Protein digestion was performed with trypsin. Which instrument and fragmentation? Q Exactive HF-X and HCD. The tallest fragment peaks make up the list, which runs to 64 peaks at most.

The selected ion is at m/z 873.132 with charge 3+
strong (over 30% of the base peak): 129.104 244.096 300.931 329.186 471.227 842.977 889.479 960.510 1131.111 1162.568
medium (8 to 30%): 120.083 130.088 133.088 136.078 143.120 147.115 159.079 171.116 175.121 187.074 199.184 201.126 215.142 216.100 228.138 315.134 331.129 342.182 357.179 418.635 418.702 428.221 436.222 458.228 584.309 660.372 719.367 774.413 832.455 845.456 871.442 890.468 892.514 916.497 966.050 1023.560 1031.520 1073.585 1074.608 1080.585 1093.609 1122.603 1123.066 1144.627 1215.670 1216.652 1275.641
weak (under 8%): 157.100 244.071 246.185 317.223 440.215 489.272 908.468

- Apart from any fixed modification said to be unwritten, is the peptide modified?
  No modification to report.

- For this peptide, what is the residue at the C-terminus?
  Lysine, K.

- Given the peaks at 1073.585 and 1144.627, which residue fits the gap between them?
  The gap equals 71.042 and corresponds to alanine (A), which has a residue mass of 71.037.

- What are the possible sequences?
  - DAGITNDFVGGQVKAALAGLTEDQVK - confident

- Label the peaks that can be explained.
  120.083: imm F
129.104: y1-H2O
130.088: y1-NH3
143.120: int GI-CO
147.115: y1
157.100: int VG
159.079: a2
171.116: int GI
187.074: b2
215.142: int IT
216.100: a3
228.138: int QV
244.096: b3
246.185: y2
329.186: a4
331.129: int TND
342.182: int VGGQ
357.179: b4
440.215: b5-H2O
458.228: b5
489.272: y4
719.367: y6
832.455: y7
842.977: y17^2
889.479: y8
892.514: y18^2
960.510: y9
966.050: y19^2
1023.560: y20^2
1073.585: y10
1080.585: y21^2
1122.603: y22-NH3^2
1131.111: y22^2
1144.627: y11
1215.670: y12

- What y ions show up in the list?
  y1, y2, y4, y6, y7, y8, y9, y10, y11, y12, y17, y18, y19, y20, y21 and y22.

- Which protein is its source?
  Triosephosphate isomerase (tpiA, A0A1D2K0X9, Brochothrix thermosphacta), residues 135 to 160.

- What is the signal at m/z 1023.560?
  The ion y20^2 accounts for m/z 1023.560: the last 20 residues (DFVGGQVKAALAGLTEDQVK), charge 2+.

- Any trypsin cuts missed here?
  Yes; the enzyme missed 1, after K14.